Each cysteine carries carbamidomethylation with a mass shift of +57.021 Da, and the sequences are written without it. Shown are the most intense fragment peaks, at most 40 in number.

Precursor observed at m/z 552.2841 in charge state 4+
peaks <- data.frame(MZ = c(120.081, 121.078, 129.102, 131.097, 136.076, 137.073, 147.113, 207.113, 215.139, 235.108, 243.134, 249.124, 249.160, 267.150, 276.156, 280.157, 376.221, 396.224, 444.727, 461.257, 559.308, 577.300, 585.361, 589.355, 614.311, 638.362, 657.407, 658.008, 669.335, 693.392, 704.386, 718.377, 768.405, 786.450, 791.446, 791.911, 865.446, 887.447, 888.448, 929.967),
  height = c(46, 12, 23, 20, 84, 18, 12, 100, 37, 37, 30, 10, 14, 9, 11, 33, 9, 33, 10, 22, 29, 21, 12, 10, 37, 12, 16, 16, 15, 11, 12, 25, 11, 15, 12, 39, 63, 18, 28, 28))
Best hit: AYLEFFCSKDKLDTLVEK - 99%
Theoretical neutral mass: 2205.1028 Da; Explained intensity: 61%; Cleavages seen: 10 of 17; Protein: Methylenetetrahydrofolate reductase (NADH) 1 (MTHFR1, Q9SE60); Position in protein: 468-485; Observed mass: 2205.107 Da
Labelled peaks: 147.113 [y1 +K], 276.156 [y2 +E], 589.355 [y5 +TLV], 704.386 [y6 +D], 638.362 [y11++], 718.377 [y12++ +C], 791.911 [y13++ +F], 865.446 [y14++ +F], 577.300 [y14+++], 929.967 [y15++ +E], 658.008 [y16+++ +L], 235.108 [b2 +AY], 129.102 [y1-H2O], 207.113 [a2], 215.139 [int TL], 243.134 [int LE], 120.081 [F immonium], 136.076 [Y immonium]

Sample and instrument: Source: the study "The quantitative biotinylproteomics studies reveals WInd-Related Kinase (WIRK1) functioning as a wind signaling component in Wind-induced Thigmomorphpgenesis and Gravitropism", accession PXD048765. Taxonomy: Arabidopsis thaliana. Aerial tissue urea extraction, streptavidin enrichment of biotinylproteins, SDS-PAGE in-gel trypsin digestion, streptavidin enrichment of biotinylpeptides, C18 nanoLC, Orbitrap Fusion Lumos, HCD, data-dependent acquisition. Conditions of this sample: material: aerial parts; treatment: wind 4 m/s for 5 min; genotype: MKK1-TurboID transgenic. Which instrument? Orbitrap Fusion Lumos.